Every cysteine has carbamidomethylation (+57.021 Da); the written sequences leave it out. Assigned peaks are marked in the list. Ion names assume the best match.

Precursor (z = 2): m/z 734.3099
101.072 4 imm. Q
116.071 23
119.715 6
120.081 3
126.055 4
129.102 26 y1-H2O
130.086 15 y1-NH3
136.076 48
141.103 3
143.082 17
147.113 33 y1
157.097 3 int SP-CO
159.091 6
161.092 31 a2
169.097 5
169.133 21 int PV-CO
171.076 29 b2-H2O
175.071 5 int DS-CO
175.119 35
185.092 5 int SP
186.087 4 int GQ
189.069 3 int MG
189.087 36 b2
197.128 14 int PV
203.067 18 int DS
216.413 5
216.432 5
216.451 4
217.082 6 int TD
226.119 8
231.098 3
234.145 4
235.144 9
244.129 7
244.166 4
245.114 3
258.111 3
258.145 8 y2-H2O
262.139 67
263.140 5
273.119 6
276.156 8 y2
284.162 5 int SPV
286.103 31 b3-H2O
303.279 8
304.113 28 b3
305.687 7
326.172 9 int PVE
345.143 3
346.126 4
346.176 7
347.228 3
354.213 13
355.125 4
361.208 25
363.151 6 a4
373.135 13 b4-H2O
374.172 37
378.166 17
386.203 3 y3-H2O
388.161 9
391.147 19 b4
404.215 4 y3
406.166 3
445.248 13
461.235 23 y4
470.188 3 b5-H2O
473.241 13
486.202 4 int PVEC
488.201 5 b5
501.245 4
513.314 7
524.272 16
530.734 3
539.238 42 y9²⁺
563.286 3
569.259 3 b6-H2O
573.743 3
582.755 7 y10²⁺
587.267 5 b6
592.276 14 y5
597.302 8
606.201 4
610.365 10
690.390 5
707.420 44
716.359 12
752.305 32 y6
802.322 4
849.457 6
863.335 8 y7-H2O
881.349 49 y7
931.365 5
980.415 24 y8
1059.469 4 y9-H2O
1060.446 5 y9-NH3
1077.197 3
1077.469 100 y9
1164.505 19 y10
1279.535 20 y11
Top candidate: STDSPVECMGQEK, very strong
Precursor error: +2.4 ppm | Matched intensity: 56% | Cleavages seen: 11 of 12 | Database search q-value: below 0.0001 | Source protein: Tissue factor (F3, P13726) | Organism: Homo sapiens

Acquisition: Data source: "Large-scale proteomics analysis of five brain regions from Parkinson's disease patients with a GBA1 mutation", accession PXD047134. The sample is from Homo sapiens. The sample: material: brain tissue; clinical group: idiopathic Parkinson's disease. Proteins were subjected to digestion with trypsin. The peptide ions were fragmented by HCD; the mass spectrometer was Q Exactive HF.